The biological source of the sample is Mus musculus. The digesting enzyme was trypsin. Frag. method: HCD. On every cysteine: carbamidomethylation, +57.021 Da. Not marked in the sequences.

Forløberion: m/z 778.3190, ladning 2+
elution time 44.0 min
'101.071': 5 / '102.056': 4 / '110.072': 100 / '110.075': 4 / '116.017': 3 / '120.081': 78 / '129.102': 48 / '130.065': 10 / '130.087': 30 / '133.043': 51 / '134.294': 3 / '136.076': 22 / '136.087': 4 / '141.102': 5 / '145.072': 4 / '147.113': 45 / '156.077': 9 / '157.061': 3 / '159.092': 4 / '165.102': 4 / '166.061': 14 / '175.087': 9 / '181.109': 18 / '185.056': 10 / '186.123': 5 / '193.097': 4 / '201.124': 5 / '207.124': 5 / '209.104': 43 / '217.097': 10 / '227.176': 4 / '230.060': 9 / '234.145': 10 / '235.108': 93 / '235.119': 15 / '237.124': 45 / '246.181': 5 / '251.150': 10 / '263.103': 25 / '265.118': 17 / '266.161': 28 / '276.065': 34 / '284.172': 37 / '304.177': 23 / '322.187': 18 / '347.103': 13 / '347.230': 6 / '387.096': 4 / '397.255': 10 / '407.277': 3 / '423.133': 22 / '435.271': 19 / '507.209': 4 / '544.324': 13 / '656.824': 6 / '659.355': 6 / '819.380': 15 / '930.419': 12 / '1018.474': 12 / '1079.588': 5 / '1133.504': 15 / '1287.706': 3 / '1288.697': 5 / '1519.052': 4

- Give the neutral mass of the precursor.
  Result 1554.623 Da; calc: (m/z − 1.00728) × 2.

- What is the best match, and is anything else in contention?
  DFCDAQCDFLHK 0.99

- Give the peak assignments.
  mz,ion
101.07,Imm-Q
110.07,Imm-H
120.08,Imm-F
129.10,y1-18
130.09,y1-17
133.04,Imm-C(cam)
147.11,y1
235.11,a2
251.15,int LH
263.10,b2
266.16,y2-18
276.07,int CD
284.17,y2
347.10,int CDA
397.26,y3
423.13,b3
544.32,y4
659.36,y5
819.38,y6
930.42,y7-17
1018.47,y8
1133.50,y9

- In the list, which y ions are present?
  y1, y2, y3, y4, y5, y6, y8 and y9.

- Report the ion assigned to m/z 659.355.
  Ion: y5. m/z: 659.355. Corresponds to the last 5 residues (DFLHK), charge 1+.

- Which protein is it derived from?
  Zinc finger protein castor homolog 1 (Casz1, Q9CWL2), residues 1017 to 1028.